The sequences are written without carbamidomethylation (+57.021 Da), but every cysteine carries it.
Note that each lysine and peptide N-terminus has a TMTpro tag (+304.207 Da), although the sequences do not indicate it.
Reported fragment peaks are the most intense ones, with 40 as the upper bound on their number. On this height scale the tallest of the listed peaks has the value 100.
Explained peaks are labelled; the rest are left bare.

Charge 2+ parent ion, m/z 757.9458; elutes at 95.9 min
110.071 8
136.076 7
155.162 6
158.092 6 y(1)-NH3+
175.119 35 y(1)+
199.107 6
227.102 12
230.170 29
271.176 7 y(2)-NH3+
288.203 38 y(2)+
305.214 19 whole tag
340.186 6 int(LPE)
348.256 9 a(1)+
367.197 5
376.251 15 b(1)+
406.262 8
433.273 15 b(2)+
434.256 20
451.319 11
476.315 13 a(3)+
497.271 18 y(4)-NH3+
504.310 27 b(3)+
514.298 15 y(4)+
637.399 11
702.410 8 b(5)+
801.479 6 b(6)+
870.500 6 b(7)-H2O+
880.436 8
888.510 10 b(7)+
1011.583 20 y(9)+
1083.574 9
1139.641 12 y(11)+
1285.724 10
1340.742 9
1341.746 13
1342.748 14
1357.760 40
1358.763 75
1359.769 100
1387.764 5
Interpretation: AGAPTVSLPELR (very high)
Chemical formula: C61[13C]7H116N16[15N]2O20
Precursor mass error: -1.2 ppm
Explained intensity: 41%
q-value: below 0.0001
Protein: Thiosulfate:glutathione sulfurtransferase (TSTD1, Q8NFU3)
Residues: 2-13
Species: Homo sapiens

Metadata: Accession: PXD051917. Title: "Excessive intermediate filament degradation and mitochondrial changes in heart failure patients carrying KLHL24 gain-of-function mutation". Derived from Homo sapiens. Protease used: trypsin. Instrument: Orbitrap Exploris 480; fragmentation: HCD.